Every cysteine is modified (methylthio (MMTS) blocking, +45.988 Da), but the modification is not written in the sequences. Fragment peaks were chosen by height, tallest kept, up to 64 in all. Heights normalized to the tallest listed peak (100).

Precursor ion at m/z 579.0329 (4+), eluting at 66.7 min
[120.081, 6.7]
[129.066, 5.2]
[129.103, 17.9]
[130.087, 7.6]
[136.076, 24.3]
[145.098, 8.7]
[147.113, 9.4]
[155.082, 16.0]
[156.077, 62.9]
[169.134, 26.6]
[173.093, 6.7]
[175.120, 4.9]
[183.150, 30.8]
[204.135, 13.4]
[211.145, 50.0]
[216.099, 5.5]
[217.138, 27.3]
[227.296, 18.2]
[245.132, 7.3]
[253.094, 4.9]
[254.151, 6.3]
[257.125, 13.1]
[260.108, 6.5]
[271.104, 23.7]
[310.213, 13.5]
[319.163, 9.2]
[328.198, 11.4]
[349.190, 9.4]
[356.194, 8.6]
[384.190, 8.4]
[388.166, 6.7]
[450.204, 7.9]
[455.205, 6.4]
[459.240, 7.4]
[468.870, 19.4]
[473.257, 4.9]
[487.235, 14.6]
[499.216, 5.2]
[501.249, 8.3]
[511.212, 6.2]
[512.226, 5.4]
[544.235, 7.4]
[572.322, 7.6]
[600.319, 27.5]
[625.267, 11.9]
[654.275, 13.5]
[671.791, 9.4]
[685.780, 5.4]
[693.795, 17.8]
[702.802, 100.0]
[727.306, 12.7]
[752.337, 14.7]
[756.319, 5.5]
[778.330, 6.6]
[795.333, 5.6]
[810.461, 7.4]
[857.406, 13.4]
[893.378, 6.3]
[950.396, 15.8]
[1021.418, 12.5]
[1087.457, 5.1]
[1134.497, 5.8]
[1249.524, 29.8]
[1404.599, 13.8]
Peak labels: 156.077 y1 +H, 271.104 y2 +D, 384.190 y3 +I, 499.216 y4 +D, 756.319 y6 +EQ, 893.378 y7 +H, 950.396 y8 +G, 1087.457 y9 +H, 544.235 y9²⁺, 654.275 y11²⁺ +GY, 1404.599 y12 +P, 702.802 y12²⁺, 468.870 y12³⁺, 752.337 y13²⁺ +V, 857.406 y15²⁺ +PL, 245.132 b2 +IM, 501.249 b6, 600.319 b7 +V, 810.461 b9 +PL, 253.094 y2-H2O, 693.795 y12-H2O²⁺, 217.138 a2, 473.257 a6, 572.322 a7, 129.066 internal GA, 155.082 internal PG, 183.150 internal PL-CO, 211.145 internal PL, 254.151 internal GVP, 257.125 internal GAAG, 260.108 internal MGA, 310.213 internal VPL, 455.205 internal PGYH, 512.226 internal PGYHG, 136.076 imm Y
Likeliest peptide: IMGAAGVPLVPGYHGHEQDIDH - near certain, 99%
PTMs: none | Chemical formula: C102H153N29O31S | Theoretical neutral mass: 2312.1008 Da | Precursor error: +0.7 ppm | Intensity explained: 66% | Cleavages seen: 14 of 21 | Precursor neutral mass: 2312.102 Da | Cleavage: one end was not made by the enzyme | Order not shown by the fragments: I1-M2, G3-G6, P8-L9, G12-Y13, E17-Q18

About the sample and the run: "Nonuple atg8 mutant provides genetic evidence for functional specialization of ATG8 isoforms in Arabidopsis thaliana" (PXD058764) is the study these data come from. Sample organism: Arabidopsis thaliana. The sample: strain: Col-0; material: seedlings, 7-day-old; extract: streptavidin pull-down of biotinylated proteins, on-bead trypsin digest. enzyme=trypsin. Spectra were recorded on Orbitrap Exploris 480 using HCD fragmentation.